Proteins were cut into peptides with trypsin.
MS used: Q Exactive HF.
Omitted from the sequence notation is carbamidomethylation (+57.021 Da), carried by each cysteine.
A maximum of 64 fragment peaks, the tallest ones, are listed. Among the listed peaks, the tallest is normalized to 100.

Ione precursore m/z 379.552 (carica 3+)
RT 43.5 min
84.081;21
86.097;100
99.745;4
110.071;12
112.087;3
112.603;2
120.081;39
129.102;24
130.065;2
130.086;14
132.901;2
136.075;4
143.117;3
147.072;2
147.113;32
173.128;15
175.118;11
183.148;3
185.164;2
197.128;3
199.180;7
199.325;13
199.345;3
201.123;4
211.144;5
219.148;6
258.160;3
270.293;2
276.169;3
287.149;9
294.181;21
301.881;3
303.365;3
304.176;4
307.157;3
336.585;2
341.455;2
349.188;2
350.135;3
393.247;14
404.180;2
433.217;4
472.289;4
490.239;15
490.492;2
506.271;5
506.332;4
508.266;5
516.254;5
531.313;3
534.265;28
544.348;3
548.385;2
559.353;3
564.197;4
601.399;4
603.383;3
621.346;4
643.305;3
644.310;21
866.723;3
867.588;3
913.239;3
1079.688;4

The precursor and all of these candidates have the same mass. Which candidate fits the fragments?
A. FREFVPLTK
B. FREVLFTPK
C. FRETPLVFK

Choose C, FRETPLVFK.

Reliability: 99%
Identified fragments: immonium K-NH3 84.081; immonium L/I 86.097; immonium R-NH3 112.087; immonium F 120.081; y1-H2O 129.102; y1-NH3 130.086; y1 147.113; PL-CO internal 183.148; y3++ 197.128; PL internal 211.144; y2-H2O 276.169; b2-NH3 287.149; y2 294.181; b2 304.176; b5-H2O++ 307.157; y3 393.247; b3 433.217; a4 506.271; y4 506.332; b4-H2O 516.254; b4 534.265; y5 603.383